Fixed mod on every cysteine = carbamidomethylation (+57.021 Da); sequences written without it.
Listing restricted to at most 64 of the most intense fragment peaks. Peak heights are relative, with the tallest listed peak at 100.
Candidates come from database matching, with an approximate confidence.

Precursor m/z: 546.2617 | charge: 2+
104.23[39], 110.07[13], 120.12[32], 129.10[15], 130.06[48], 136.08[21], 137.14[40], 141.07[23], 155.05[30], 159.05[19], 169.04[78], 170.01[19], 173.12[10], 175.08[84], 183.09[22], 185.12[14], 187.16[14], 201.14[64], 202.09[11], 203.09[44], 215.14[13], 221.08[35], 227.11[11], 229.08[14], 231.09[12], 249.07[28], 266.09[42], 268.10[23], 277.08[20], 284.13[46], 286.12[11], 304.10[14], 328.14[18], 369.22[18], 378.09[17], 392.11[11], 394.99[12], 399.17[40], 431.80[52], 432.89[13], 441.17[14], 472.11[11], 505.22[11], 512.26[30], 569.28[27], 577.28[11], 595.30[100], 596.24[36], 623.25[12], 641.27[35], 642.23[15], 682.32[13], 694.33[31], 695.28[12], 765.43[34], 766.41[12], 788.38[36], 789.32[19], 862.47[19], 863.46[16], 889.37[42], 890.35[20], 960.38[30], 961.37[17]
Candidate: MATFEIDEK[Label:13C(6)15N(2)]
Confidence: near certain, 99%
Next best: none found
Calculated mass: 1090.5096 Da
Precursor error: -0.7 ppm
Share of listed intensity explained: 36%
Backbone bonds with an ion: 8 of 8
Protein match: Insulin-degrading enzyme (IDE, P14735)
Order not fixed by the main ion series: none
Labelled peaks: 155.05 = y1 +K[Label:13C(6)15N(2)], 284.13 = y2 +E, 399.17 = y3 +D, 512.26 = y4 +I, 641.27 = y5 +E, 788.38 = y6 +F, 889.37 = y7 +T, 960.38 = y8 +A, 203.09 = b2 +MA, 304.10 = b3 +T, 137.14 = y1-H2O, 623.25 = y5-H2O, 185.12 = b2-H2O, 286.12 = b3-H2O, 175.08 = a2, 120.12 = imm. F, 642.23 = y5+i, 789.32 = y6+i, 890.35 = y7+i, 961.37 = y8+i

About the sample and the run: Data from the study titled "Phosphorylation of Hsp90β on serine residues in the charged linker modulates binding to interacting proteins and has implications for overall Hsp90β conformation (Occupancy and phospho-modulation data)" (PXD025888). The sample derives from Homo sapiens. Measured on Orbitrap Fusion. Low-resolution MS/MS; allow 0.5 m/z on fragment masses.